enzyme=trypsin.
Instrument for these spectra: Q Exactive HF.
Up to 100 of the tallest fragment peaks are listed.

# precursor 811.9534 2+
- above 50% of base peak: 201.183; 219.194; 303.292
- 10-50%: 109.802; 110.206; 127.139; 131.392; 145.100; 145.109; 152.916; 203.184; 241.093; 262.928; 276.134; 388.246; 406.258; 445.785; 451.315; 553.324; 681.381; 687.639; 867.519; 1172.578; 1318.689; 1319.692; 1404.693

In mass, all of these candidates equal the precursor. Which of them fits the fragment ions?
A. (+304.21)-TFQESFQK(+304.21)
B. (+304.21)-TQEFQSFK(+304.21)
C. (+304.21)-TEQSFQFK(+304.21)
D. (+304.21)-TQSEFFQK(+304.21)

(+304.21)-TFQESFQK(+304.21), candidate A. Count of matched b and y ions: 5 for A, 3 for B, 3 for C and 3 for D.

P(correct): 0.95
Peak annotations:
451.315 → y1
406.258 → b1
553.324 → b2
681.381 → b3
1172.578 → b7